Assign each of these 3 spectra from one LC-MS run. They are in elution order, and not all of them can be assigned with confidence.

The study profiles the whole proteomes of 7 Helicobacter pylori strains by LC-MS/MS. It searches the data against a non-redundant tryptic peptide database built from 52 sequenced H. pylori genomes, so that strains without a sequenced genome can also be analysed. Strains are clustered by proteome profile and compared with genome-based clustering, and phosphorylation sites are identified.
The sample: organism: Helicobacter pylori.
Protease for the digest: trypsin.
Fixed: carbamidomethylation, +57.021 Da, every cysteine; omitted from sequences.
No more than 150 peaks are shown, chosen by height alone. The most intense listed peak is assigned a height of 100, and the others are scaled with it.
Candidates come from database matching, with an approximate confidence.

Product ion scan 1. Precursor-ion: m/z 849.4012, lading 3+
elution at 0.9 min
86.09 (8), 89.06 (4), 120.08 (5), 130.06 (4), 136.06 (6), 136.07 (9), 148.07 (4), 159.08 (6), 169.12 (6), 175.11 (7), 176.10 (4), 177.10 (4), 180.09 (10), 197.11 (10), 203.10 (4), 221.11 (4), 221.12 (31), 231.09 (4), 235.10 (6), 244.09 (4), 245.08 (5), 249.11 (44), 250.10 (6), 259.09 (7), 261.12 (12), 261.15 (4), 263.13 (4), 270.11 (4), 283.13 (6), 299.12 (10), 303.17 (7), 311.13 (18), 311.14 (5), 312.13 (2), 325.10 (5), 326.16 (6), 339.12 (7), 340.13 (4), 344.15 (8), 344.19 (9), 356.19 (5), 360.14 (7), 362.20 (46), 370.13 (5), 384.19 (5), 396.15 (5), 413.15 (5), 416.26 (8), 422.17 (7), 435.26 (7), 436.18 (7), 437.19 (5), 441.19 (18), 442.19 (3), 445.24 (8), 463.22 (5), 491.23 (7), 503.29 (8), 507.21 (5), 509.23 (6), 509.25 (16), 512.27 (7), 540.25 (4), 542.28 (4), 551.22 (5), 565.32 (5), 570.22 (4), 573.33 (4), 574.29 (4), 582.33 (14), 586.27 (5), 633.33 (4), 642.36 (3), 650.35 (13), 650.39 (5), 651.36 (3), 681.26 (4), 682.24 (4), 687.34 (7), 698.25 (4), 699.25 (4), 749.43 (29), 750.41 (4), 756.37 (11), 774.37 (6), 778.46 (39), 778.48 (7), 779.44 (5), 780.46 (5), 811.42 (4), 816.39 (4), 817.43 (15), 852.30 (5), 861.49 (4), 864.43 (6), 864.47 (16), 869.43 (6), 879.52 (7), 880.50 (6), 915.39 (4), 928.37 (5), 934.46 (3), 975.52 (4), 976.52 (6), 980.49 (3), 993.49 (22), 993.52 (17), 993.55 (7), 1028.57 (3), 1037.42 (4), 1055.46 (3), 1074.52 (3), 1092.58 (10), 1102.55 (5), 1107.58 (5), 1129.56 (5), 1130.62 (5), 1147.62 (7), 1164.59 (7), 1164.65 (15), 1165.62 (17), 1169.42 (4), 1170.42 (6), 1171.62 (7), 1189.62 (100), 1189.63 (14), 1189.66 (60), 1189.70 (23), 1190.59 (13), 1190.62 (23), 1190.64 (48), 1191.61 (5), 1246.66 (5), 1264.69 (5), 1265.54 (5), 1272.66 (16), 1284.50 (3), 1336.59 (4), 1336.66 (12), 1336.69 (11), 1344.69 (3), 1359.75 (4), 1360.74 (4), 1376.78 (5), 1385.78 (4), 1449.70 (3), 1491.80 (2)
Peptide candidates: unknown

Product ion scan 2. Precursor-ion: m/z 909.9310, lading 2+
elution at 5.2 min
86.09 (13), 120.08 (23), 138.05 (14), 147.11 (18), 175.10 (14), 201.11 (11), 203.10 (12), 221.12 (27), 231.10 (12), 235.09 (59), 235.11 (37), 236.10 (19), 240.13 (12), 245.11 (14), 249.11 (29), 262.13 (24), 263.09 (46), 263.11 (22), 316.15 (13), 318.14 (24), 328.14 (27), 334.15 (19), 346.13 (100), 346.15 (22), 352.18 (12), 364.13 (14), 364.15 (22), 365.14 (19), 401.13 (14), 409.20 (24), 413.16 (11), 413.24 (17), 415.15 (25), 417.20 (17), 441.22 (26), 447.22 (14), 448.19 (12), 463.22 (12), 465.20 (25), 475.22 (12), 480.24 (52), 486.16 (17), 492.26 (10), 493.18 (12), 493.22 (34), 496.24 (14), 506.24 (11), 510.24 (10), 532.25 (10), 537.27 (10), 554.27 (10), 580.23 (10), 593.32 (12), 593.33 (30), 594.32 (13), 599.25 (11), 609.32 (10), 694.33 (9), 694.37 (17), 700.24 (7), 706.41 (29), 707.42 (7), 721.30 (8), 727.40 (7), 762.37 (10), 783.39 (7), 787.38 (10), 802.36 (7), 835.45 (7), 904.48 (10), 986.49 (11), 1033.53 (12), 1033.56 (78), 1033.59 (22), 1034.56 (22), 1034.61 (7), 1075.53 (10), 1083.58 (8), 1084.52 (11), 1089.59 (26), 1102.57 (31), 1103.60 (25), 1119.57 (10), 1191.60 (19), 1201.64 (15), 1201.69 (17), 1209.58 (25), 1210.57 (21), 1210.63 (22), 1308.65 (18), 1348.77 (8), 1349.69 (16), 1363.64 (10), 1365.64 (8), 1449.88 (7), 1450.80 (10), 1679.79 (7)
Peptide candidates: not identified

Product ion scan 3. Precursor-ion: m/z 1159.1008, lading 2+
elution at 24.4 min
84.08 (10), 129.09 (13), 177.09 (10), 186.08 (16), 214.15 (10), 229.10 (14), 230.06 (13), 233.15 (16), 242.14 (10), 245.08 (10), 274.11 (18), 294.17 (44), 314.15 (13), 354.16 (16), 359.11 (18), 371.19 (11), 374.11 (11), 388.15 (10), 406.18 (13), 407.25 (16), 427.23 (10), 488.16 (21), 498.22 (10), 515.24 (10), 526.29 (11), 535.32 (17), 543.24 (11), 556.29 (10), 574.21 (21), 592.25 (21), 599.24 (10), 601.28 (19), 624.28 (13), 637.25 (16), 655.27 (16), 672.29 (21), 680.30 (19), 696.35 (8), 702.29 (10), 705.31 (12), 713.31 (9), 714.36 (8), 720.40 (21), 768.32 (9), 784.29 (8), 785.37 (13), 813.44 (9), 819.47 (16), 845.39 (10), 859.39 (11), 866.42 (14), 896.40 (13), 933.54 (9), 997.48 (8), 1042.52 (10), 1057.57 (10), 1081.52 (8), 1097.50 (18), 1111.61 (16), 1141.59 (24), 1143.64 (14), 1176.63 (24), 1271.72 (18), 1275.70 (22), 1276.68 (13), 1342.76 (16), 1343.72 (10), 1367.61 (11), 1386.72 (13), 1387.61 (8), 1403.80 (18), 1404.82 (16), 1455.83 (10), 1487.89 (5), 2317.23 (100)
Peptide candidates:
#1 ALNDEELEKVEDLVNAQIFK (good, 90%)
Mass error: +0.9 ppm; Bond coverage: 9 of 19; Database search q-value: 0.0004; Source protein: Alanine--tRNA ligase (alaS, P56452); Order taken from the database: A1-E5, E11-L13, N15-A16, Q17-K20
Labelled peaks:
y4: 535.32
y6: 720.40
y7: 819.47
y10: 1176.63
y11: 1275.70
y12: 1403.80
b5: 543.24
b6: 672.29
b7: 785.37
b9: 1042.52
b10: 1141.59
b6-NH3: 655.27
b8-H2O: 896.40
b12-H2O: 1367.61
NAQ internal: 314.15
NDEE internal: 488.16